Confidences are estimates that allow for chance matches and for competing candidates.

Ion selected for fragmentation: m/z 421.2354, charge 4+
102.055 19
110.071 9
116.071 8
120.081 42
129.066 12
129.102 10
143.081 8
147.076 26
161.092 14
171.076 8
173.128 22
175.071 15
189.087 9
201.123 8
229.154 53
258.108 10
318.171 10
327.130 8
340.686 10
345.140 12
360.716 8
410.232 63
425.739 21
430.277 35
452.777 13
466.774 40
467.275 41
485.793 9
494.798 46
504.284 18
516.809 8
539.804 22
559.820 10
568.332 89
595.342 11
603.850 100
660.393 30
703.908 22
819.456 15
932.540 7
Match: SSTSLAFESRLSRLK
Estimated probability: 0.99
Alternative assignments: n/a
Mods: none | Calculated mass: 1680.9159 Da | Precursor mass error: -2.0 ppm | Protein match: Cytospin-B (SPECC1, Q5M775) | Residues: 37-51 | Organism: Homo sapiens | Measured neutral mass: 1680.912 Da | Order not fixed by the main ion series: S9-K15
Interpreted peaks:
- 102.06: E immonium
- 120.08: F immonium
- 129.10: y1-H2O
- 147.08: a2
- 161.09: int ST-CO
- 171.08: int ST-H2O
- 173.13: int SL-CO
- 175.07: b2
- 189.09: int ST
- 201.12: int SL
- 258.11: b3-H2O
- 345.14: b4-H2O
- 430.28: y7 2+
- 485.79: y8-H2O 2+
- 494.80: y8 2+
- 559.82: y9-NH3 2+
- 568.33: y9 2+
- 595.34: y10-NH3 2+
- 603.85: y10 2+
- 660.39: y11 2+
- 703.91: y12 2+

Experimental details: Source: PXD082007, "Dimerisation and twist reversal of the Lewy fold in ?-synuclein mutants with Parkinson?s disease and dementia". Origin (species): Homo sapiens. Conditions of this sample: material: brain; extract: sarkosyl-insoluble fraction; method: label-free LC-MS/MS, Q Exactive Plus. The proteins had been digested by trypsin. Tandem mass spectra were obtained by HCD.